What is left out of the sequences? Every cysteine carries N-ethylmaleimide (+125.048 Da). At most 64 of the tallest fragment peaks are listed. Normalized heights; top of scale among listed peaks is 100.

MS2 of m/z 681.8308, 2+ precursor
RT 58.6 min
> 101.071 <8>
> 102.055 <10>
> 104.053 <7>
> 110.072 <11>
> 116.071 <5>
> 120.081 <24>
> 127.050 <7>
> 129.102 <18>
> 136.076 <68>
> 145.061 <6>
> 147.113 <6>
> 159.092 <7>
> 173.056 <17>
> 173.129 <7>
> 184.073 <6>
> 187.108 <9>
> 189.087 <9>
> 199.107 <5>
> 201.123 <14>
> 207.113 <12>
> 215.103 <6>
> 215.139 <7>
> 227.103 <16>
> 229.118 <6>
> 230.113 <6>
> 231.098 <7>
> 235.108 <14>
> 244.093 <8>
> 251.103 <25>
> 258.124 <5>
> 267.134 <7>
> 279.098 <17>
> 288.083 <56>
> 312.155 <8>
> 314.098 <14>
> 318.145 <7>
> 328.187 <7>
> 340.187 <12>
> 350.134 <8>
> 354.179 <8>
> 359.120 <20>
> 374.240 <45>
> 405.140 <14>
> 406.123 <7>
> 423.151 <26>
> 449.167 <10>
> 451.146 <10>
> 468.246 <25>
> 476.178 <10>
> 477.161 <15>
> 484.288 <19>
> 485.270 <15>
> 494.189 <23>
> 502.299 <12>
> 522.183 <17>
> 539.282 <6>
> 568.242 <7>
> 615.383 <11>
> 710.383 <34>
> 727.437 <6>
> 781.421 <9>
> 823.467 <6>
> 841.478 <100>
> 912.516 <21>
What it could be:
1. GDDYAPELQK(+114.04)L: 99%
Calculated monoisotopic mass: 1361.6463 Da
Intensity explained: 57%
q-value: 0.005
Source protein: UV excision repair protein RAD23 (rad-23, Q23451)
Location: 37-47
Protein's organism: Caenorhabditis elegans
Precursor neutral mass: 1361.647 Da
Specificity: one end was not made by the enzyme
Order taken from the database: G1-D2, P6-E7, K10-L11
Annotation:
y2 +K(+114.04)L	374.240
y3 +Q	502.299
y4 +L	615.383
y6 +PE	841.478
y7 +A	912.516
b2 +GD	173.056
b3 +D	288.083
b4 +Y	451.146
b5 +A	522.183
y3-H2O	484.288
y3-NH3	485.270
y6-H2O	823.467
a2	145.061
a4	423.151
a5	494.189
internal-PEL	340.187
internal-DYA	350.134
internal-PELQ	468.246
internal-PELQK(+114.04)	710.383
Imm-Q	101.071
Imm-E	102.055
Imm-Y	136.076

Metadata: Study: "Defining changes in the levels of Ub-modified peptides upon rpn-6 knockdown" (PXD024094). The sample analysed here came from Caenorhabditis elegans. Study of how proteasome loss changes ubiquitinated peptides in young adult Caenorhabditis elegans. Day-5 adult worms were fed control vector RNAi or rpn-6 RNAi, and diGly-modified peptides were enriched and quantified label-free. Sample details: material: whole worms; genotype: wild type; time: day 5 of adulthood; extract: diGly (K-ε-GG) peptide enrichment; treatment: vector RNAi (control). The enzyme used for digestion was trypsin. Acquisition: HCD on Q Exactive HF.